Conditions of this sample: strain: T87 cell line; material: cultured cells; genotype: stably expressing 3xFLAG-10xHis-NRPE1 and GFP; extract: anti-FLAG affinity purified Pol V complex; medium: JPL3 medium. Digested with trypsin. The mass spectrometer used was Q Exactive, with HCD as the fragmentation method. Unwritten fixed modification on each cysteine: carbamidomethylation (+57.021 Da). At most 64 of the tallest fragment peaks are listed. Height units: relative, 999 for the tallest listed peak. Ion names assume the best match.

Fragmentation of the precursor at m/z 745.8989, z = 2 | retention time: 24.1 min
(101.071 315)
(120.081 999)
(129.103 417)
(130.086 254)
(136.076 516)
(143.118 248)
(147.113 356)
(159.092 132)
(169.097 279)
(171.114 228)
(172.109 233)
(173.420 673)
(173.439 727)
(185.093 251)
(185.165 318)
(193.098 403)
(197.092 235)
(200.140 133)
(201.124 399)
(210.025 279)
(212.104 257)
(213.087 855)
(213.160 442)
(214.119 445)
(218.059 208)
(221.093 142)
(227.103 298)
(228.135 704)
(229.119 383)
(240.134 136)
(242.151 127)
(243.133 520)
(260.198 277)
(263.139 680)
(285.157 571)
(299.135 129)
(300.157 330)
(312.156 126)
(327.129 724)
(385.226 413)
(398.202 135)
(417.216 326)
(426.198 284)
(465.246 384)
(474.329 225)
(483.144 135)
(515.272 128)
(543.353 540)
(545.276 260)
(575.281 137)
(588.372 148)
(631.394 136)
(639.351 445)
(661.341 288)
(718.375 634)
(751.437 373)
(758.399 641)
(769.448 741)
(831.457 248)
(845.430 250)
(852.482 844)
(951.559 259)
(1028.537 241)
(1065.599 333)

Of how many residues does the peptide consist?
It contains 13 residues.

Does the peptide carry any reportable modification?
No modification to report.

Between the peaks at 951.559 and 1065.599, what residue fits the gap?
The match is asparagine (N): gap 114.040, residue mass 114.043.

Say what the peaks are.
147.113 y(1)+ +K | 260.198 y(2)+ +L | 474.329 y(4)+ +TI | 588.372 y(5)+ +N | 751.437 y(6)+ +Y | 852.482 y(7)+ +T | 951.559 y(8)+ +V | 1065.599 y(9)+ +N | 214.119 b(2)+ +VN | 426.198 b(4)+ +PD | 129.103 y(1)-H2O+ | 130.086 y(1)-NH3+ | 197.092 b(2)-NH3+ | 398.202 a(4)+ | 327.129 internal NPD | 136.076 imm. Y

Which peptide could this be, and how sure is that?
VNPDNVTYNTILK
Estimated confidence: 0.99
Could also be: none

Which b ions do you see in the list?
b2 and b4.

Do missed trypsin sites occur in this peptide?
It has none.

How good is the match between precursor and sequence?
That is an error of +3.7 ppm, since the calculated m/z is 745.8961.

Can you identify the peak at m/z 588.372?
m/z 588.372 is assigned as y(5)+, that is, the last 5 residues (NTILK), charge 1+.